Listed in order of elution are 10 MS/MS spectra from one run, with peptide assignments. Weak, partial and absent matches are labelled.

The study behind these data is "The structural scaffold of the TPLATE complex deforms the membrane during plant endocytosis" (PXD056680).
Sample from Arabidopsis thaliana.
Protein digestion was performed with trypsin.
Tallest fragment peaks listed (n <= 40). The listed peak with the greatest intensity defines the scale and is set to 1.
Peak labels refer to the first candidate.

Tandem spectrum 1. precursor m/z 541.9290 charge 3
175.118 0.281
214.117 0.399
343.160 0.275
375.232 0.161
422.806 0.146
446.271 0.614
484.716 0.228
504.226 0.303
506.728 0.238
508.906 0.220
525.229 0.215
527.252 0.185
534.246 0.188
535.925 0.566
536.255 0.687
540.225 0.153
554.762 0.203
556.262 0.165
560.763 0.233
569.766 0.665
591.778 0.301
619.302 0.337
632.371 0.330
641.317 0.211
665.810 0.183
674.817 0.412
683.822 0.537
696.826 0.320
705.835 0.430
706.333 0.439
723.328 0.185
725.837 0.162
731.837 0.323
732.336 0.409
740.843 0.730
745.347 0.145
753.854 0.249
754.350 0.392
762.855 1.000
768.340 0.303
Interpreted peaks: none made
Best candidate: no peptide assigned
Observed mass: 1622.765 Da

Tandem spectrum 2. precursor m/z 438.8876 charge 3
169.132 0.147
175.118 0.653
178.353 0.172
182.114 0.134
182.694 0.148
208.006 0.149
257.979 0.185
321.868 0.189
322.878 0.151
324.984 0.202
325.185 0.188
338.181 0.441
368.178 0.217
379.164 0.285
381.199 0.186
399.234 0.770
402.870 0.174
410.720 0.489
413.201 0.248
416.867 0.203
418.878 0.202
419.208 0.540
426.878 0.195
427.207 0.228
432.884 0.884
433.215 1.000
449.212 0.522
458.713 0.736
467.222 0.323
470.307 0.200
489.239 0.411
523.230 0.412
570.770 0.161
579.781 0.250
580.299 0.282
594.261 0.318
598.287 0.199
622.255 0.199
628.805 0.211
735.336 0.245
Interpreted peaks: none made
Best candidate: none found
Observed mass: 1313.641 Da

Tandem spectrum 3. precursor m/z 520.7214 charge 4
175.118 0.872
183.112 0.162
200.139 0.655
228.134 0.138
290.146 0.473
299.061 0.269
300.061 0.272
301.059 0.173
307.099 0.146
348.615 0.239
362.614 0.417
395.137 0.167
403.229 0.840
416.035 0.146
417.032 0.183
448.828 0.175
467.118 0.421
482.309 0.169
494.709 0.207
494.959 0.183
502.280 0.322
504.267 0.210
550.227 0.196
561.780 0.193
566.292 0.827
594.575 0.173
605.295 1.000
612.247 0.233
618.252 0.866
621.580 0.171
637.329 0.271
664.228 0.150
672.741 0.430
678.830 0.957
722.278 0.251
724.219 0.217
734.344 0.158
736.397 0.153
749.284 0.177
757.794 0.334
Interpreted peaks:
m/z 175.12: y1 +R
m/z 290.15: y2 +D
m/z 403.23: y3 +I
m/z 566.29: y4 +Y
m/z 637.33: y5 +A
m/z 736.40: y6 +V
m/z 504.27: y8++ +RD
m/z 561.78: y9++ +D
m/z 605.30: y10++ +S
m/z 678.83: y11++ +F
m/z 594.58: y14+++ +D[+52.9115]EQ
m/z 618.25: y15+++ +A
m/z 228.13: b2 +NL
m/z 672.74: b11++
m/z 757.79: b13++ +VA
m/z 734.34: y12-NH3++
m/z 664.23: b11-NH3++
m/z 200.14: a2
Best candidate: NLADEQFSDRDVAYIDR with an iron(III) ion in place of three protons (+52.911 Da) (unlocalised)
Reliability: 90%
Observed mass: 2078.856 Da

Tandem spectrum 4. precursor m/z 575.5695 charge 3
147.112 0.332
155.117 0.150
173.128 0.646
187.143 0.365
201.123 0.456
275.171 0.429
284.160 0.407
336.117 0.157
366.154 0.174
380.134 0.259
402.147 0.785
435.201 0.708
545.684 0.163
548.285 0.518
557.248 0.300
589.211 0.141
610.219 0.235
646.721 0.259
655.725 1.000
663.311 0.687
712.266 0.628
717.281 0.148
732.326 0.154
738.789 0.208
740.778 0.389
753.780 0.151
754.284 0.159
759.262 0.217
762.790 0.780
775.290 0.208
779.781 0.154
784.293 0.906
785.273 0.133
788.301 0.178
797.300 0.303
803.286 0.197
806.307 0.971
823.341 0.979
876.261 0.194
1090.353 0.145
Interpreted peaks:
m/z 147.11: y1 +K
m/z 275.17: y3 +GA
m/z 435.20: y4 +C[+57.0215]
m/z 548.29: y5 +L
m/z 663.31: y6 +D
m/z 823.34: y7 +C[+57.0215]
m/z 1090.35: y9 +D[+52.9115]V
m/z 545.68: y9++
m/z 655.73: y11++ +GY
m/z 712.27: y12++ +I
m/z 762.79: y13++ +T
m/z 806.31: y14++ +S
m/z 201.12: b2 +LS
m/z 803.29: b7
m/z 646.72: y11-H2O++
m/z 753.78: y13-H2O++
m/z 754.28: y13-NH3++
m/z 797.30: y14-H2O++
m/z 284.16: b3-H2O
m/z 785.27: b7-H2O
m/z 173.13: a2
Best candidate: LSTIGYDVC[+57.0215]DLC[+57.0215]GAK + an iron(III) ion in place of three protons (+52.911 Da) (site open)
Reliability: 90%
Observed mass: 1723.687 Da

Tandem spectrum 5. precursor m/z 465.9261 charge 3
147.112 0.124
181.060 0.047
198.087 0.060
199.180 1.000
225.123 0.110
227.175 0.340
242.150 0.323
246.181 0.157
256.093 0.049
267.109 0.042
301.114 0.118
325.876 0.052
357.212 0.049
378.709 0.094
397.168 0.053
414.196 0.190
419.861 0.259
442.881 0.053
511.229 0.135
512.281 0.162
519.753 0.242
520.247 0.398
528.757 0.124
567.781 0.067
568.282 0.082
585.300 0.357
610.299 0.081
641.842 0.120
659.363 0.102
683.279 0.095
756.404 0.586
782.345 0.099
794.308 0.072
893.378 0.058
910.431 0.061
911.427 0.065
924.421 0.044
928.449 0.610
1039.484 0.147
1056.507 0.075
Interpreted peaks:
m/z 147.11: y1 +K
m/z 246.18: y2 +V
m/z 512.28: y4 +HE
m/z 756.40: y6 +PF
m/z 378.71: y6++
m/z 928.45: y7 +D[+57.0215]
m/z 1056.51: y8 +Q
m/z 528.76: y8++
m/z 585.30: y9++ +L
m/z 641.84: y10++ +L
m/z 227.18: b2 +LL
m/z 357.21: y3-H2O
m/z 911.43: y7-NH3
m/z 1039.48: y8-NH3
m/z 519.75: y8-H2O++
m/z 520.25: y8-NH3++
m/z 199.18: a2
m/z 242.15: internal-LQ
m/z 267.11: internal-HE
m/z 301.11: internal-QD[+57.0215]
m/z 414.20: internal-LQD[+57.0215]
m/z 511.23: internal-PFHE
m/z 610.30: internal-PFHEV
Best candidate: LLLQD[+57.0215]PFHEVK
Reliability: 90%
Modifications: carbamidomethylation on D5; Observed mass: 1394.756 Da

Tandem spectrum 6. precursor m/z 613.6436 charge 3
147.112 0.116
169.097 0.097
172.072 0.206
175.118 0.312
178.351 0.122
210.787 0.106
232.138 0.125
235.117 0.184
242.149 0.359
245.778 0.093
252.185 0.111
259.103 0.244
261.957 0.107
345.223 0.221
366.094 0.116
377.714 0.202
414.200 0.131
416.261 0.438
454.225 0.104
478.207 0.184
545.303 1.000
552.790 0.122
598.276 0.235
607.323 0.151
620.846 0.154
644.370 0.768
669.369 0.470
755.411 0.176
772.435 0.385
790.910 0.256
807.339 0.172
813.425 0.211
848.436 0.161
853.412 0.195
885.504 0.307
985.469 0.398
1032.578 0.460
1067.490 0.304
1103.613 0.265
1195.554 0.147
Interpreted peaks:
m/z 175.12: y1 +R
m/z 232.14: y2 +G
m/z 345.22: y3 +L
m/z 416.26: y4 +A
m/z 545.30: y5 +E
m/z 644.37: y6 +V
m/z 772.44: y7 +Q
m/z 885.50: y8 +L
m/z 1032.58: y9 +F
m/z 1103.61: y10 +A
m/z 620.85: y11++ +H
m/z 669.37: y12++ +P
m/z 790.91: y14++ +NE
m/z 259.10: b2 +[+57.0215]-SN
m/z 807.34: b7
m/z 1067.49: b9 +FL
m/z 1195.55: b10 +Q
m/z 598.28: b10++
m/z 755.41: y7-NH3
m/z 377.71: y7-H2O++
m/z 235.12: internal-PH
m/z 242.15: internal-LQ
m/z 478.21: internal-NEPH
Best candidate: [+57.0215]-SNNEPHAFLQVEALGR
Reliability: 50%
Observed mass: 1837.909 Da

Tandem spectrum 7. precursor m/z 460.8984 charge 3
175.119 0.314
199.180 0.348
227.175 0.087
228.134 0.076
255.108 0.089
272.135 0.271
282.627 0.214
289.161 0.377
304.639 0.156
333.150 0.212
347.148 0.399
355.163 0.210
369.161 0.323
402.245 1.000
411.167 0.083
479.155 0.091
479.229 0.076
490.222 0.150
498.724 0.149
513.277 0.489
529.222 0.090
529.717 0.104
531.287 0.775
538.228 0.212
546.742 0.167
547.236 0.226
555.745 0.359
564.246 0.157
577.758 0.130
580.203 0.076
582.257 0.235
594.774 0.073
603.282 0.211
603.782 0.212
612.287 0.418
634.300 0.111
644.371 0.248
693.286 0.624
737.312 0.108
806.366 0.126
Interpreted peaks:
m/z 175.12: y1 +R
m/z 289.16: y2 +N
m/z 402.25: y3 +L
m/z 531.29: y4 +E
m/z 644.37: y5 +L
m/z 577.76: y9++
m/z 634.30: y10++ +I
m/z 227.18: b2 +II
m/z 272.14: y2-NH3
m/z 513.28: y4-H2O
m/z 199.18: a2
m/z 228.13: internal-IN
Best candidate: IINLTELELNR + an iron(III) ion in place of three protons (+52.911 Da) (site open)
Reliability: 90%
Observed mass: 1379.673 Da

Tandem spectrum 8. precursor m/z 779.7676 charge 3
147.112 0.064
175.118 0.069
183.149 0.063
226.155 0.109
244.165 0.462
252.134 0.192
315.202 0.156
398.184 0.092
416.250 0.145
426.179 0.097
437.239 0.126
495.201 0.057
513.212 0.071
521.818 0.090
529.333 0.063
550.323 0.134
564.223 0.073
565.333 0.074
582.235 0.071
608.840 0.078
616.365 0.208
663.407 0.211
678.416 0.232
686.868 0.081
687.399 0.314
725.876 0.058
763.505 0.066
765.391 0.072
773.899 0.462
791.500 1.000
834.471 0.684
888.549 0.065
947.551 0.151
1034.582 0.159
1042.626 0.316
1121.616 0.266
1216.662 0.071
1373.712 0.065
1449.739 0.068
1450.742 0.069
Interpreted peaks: none made
Best candidate: no reliable match
Observed mass: 2336.281 Da

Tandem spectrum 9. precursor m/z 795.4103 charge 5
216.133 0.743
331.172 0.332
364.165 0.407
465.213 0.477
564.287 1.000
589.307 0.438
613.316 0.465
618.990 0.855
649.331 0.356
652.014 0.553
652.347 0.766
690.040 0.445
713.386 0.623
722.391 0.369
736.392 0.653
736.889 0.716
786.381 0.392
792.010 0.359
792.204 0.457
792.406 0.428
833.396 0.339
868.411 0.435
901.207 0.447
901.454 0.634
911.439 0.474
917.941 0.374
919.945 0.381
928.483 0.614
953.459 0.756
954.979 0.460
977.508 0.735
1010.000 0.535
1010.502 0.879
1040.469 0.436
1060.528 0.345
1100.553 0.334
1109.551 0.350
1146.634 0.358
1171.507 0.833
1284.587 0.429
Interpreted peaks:
m/z 364.17: y3 +GC[+57.0215]K
m/z 465.21: y4 +T
m/z 649.33: y6 +AL
m/z 1040.47: y9 +EFD
m/z 1171.51: y10 +M
m/z 1284.59: y11 +I
m/z 868.41: y16++
m/z 917.94: y17++ +V
m/z 953.46: y18++ +A
m/z 1010.00: y19++ +I
m/z 736.39: b14++
m/z 618.99: b18+++
m/z 977.51: b19++ +V
m/z 652.01: b19+++
m/z 713.39: b21+++ +IA
m/z 216.13: a3
m/z 652.35: b19+++ isotope
m/z 736.89: b14++ isotope
m/z 1010.50: y19++ isotope
Best candidate: GVSKPLQPHTAAFHPSQAVIAVAVGSHIMEFDALTGC[+57.0215]K via the M+1 peak
Reliability: 75%
Not ruled out: GVSKPLQPHTAAFHPSQ[+0.9840]AVIAVAVGSHIMEFDALTGC[+57.0215]K 5%; GVSKPLQ[+0.9840]PHTAAFHPSQAVIAVAVGSHIMEFDALTGC[+57.0215]K 5%
Observed mass: 3972.015 Da (M+1 peak)

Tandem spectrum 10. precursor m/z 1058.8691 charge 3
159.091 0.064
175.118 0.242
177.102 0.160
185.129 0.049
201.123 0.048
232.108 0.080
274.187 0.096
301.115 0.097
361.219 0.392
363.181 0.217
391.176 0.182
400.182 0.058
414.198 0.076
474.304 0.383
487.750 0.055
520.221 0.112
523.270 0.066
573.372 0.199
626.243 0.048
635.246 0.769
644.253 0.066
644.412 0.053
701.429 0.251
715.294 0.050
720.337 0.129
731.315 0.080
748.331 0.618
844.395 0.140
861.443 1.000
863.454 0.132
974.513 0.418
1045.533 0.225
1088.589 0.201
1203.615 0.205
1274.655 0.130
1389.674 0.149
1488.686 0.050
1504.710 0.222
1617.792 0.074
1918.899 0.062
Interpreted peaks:
m/z 175.12: y1 +R
m/z 274.19: y2 +V
m/z 361.22: y3 +S
m/z 474.30: y4 +L
m/z 573.37: y5 +V
m/z 644.41: y6 +A
m/z 701.43: y7 +G
m/z 1088.59: y10 +NIC[+57.0215]
m/z 1203.62: y11 +D
m/z 1274.66: y12 +A
m/z 1389.67: y13 +D
m/z 1504.71: y14 +D
m/z 1617.79: y15 +L
m/z 391.18: b2 +[+57.0215]-FW
m/z 520.22: b3 +E
m/z 635.25: b4 +D
m/z 748.33: b5 +L
m/z 1045.53: b8 +LLA
m/z 177.10: a1
m/z 363.18: a2
m/z 720.34: a5
m/z 185.13: internal-LA
m/z 201.12: internal-LS
m/z 301.12: internal-GDQ
m/z 400.18: internal-VGDQ
m/z 414.20: internal-GDQL
m/z 159.09: imm W
Best candidate: [+57.0215]-FWEDLLLALVGDQLDDADNIC[+57.0215]GAVLSVR
Reliability: 70%
Observed mass: 3173.585 Da